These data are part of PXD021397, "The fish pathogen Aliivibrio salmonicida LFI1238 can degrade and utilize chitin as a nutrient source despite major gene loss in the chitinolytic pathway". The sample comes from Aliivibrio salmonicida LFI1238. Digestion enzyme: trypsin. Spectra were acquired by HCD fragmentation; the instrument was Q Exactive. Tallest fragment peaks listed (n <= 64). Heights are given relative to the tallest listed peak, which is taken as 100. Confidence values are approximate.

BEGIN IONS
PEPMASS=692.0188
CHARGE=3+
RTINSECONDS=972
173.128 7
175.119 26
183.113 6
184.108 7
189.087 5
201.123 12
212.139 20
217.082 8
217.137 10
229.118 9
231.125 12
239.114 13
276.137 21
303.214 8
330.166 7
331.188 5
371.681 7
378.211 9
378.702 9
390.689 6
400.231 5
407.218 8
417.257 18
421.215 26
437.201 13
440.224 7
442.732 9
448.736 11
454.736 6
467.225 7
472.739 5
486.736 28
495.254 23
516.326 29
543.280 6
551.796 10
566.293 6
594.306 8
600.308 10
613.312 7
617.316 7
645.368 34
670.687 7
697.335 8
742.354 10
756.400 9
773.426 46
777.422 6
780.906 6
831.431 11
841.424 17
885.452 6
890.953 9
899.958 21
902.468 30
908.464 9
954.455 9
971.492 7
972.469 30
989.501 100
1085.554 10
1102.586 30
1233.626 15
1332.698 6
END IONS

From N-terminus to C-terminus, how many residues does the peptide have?
It has 17 residues.

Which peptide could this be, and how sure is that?
M(+15.99)KHTVEVMISEQEVNKR
Certainty: near certain, 99%
Alternative assignments: none in contention

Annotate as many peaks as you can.
989.501 y_8, 773.426 y_6, 645.368 y_5, 902.468 y_7, 1102.586 y_9, 972.469 b_8, 516.326 y_4, 486.736 b_8++, 175.119 y_1, 421.215 b_7++, 495.254 y_8++, 276.137 b_2, 899.958 y_15++, 212.139 b_2-CH4SO, 417.257 y_3, 841.424 b_7, 1233.626 y_10, 239.114 HT internal, 201.123 TV internal, 831.431 y_14++, 742.354 b_6, 600.308 y_15+++, 1085.554 b_9, 551.796 y_9++, 908.464 b_8-CH4SO, 890.953 y_15-H2O++, 378.702 y_6-NH3++, 378.211 y_6-H2O++, 442.732 y_7-H2O++, 954.455 b_8-H2O, 229.118 VE internal, 756.400 y_6-NH3, 217.082 SE internal, 303.214 y_2, 617.316 y_10++, 670.687 precursor-CH4SO+++, 467.225 HTVE internal, 971.492 y_8-H2O, 173.128 TV-CO internal, 371.681 b_6++, 330.166 TVE internal, 613.312 b_5, 780.906 y_13++, 777.422 b_7-CH4SO, 543.280 b_9++, 183.113 TV-H2O internal, 1332.698 y_11, 400.231 y_3-NH3, 189.087 SE-CO internal